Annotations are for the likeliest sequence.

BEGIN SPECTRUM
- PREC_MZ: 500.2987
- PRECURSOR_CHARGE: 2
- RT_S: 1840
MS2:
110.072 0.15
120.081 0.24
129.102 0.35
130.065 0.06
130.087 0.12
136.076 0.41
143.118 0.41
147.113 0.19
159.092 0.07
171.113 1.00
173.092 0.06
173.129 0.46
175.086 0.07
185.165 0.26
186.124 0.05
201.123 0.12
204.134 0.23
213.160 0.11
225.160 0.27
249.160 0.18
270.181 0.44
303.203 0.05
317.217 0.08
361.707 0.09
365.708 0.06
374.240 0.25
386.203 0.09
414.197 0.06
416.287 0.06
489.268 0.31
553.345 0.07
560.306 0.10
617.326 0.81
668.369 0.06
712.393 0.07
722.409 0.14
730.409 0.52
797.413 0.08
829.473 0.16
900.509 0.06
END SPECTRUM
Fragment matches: 129.102 -> y(1)-18; 130.087 -> y(1)-17; 143.118 -> a(2); 147.113 -> y(1); 171.113 -> b(2); 185.165 -> internal VL-28; 186.124 -> y(2)-18; 204.134 -> y(2); 213.160 -> internal VL; 270.181 -> b(3); 317.217 -> y(3); 365.708 -> y(8)^2+; 374.240 -> y(4); 489.268 -> y(5); 560.306 -> y(6); 617.326 -> y(7); 730.409 -> y(8); 829.473 -> y(9); 900.509 -> y(10)
Proposed peptide: VAVLGAN[Deamidated]GIGK (0.99)
PTMs: deamidation on N7
Molecular formula: C44H78N12O14
Calculated mass: 998.5760 Da
Precursor mass error: +6.8 ppm
Backbone bonds with an ion: 10 of 10
Neutral mass: 998.583 Da

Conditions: Peptides were generated by digestion with trypsin. Spectra from Q Exactive, fragmentation method HCD.